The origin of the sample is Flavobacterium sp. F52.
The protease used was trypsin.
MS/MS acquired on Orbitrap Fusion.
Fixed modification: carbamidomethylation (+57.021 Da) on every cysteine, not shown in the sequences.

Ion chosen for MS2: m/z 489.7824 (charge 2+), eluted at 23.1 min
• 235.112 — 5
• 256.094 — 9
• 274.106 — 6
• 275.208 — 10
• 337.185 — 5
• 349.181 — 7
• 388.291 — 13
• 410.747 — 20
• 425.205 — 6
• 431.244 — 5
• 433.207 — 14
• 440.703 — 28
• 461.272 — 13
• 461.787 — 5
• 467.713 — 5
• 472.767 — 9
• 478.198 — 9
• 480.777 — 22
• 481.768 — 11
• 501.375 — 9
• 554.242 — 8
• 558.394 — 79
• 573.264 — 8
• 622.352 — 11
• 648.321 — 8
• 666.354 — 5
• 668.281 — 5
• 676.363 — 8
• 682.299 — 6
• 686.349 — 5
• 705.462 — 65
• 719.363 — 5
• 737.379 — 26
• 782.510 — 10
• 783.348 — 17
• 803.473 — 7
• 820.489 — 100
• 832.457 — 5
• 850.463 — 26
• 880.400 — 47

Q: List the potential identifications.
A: GTDFGLLKK (very high, 99%)

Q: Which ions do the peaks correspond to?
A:
mz,ion
256.094,b3-H2O
274.106,b3
275.208,y2
388.291,y3
410.747,y7++
433.207,internal DFGL
461.272,y8++
478.198,b5
480.777,precursor-H2O++
501.375,y4
558.394,y5
573.264,b6-H2O
686.349,b7-H2O
705.462,y6
803.473,y7-NH3
820.489,y7
832.457,b8

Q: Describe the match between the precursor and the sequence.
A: The theoretical m/z is 489.7846, which gives an error of -4.4 ppm.